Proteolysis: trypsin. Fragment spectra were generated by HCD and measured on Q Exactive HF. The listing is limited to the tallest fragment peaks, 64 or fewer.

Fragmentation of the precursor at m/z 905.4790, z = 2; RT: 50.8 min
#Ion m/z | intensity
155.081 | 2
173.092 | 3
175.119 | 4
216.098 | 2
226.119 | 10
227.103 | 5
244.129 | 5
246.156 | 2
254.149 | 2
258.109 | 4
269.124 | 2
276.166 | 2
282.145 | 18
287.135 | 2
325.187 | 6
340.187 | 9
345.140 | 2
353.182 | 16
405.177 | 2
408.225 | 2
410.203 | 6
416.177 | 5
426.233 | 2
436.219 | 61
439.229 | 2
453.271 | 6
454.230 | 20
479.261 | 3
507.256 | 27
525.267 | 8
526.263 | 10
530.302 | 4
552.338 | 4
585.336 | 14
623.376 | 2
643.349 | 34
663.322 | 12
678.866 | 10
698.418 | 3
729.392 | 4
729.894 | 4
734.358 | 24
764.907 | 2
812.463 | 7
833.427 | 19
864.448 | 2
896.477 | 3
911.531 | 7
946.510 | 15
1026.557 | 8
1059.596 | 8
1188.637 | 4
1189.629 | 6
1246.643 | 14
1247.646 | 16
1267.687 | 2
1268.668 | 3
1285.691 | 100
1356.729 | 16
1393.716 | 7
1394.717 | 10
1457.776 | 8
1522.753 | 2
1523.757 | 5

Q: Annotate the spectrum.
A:
155.081,AT-H2O internal
173.092,AT internal
175.119,y1
226.119,AAT-H2O internal
227.103,PE internal
244.129,AAT internal
254.149,a3
276.166,y2
282.145,b3
325.187,a4
340.187,PEL internal
353.182,b4
426.233,a5
436.219,b5-H2O
439.229,y3
453.271,PELL internal
454.230,b5
507.256,b6-H2O
525.267,b6
526.263,y4
530.302,y9++
552.338,PELLV internal
623.376,PELLVA internal
643.349,y11++
663.322,y5
678.866,y12++
729.392,y13++
729.894,y13++ M+1
734.358,y6
764.907,y14++
833.427,y7
864.448,b9
896.477,parent-H2O++
946.510,y8
1059.596,y9
1188.637,y10
1268.668,y11-NH3
1285.691,y11
1356.729,y12
1457.776,y13

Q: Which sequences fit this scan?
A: [-17.0265]-QVAATAPELLVAHSYTR - 99%
Looks chimeric with: ASQEFGYDVNLPEIAR, 2+, precursor 904.94. Ions: y2 246.156, b3 287.135, b4 416.177, y5 585.336, y6 698.418, y7 812.463, y8 911.531, y9 1026.557, y10 1189.629, y11 1246.643, y12 1393.716, y13 1522.753